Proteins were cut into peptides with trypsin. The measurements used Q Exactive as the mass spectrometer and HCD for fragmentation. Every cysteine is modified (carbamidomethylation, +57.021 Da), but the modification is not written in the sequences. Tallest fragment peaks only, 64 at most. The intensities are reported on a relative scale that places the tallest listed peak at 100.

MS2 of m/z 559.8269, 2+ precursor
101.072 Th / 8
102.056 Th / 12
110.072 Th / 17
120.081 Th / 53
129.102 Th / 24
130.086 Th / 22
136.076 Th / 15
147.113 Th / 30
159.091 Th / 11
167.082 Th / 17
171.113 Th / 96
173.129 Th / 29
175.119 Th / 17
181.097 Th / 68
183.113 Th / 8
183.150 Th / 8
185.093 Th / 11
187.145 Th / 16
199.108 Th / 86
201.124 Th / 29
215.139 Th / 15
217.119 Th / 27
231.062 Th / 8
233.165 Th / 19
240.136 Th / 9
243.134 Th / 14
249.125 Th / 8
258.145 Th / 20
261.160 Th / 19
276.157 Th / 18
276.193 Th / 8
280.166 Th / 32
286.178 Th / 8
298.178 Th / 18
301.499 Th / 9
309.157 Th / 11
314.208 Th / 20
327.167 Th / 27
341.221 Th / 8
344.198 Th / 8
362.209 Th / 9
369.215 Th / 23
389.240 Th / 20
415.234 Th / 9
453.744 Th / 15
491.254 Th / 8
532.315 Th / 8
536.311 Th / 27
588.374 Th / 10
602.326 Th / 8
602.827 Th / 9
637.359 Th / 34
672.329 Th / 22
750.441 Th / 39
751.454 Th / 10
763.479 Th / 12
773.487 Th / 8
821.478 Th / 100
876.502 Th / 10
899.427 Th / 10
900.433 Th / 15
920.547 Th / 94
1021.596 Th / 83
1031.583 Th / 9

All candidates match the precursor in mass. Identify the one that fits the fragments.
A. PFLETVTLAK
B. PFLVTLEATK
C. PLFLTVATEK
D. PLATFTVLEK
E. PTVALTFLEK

E, i.e. PTVALTFLEK.

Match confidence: secure, 99%
Fragment annotation: immonium E (102.056); immonium F (120.081); y(1)-18 (129.102); y(1)-17 (130.086); y(1) (147.113); a(2) (171.113); internal TV-28 (173.129); b(2)-18 (181.097); internal TV-18 (183.113); internal LT-28 (187.145); b(2) (199.108); internal TV (201.124); internal LT (215.139); internal FL-28 (233.165); internal LE (243.134); internal TF (249.125); y(2)-18 (258.145); internal FL (261.160); y(2) (276.157); b(3)-18 (280.166); internal ALT (286.178); b(3) (298.178); a(4) (341.221); internal LTF-18 (344.198); internal LTF (362.209); b(4) (369.215); y(3) (389.240); internal TFLE (491.254); y(4) (536.311); y(5) (637.359); y(6) (750.441); y(7) (821.478); y(8) (920.547); y(9) (1021.596)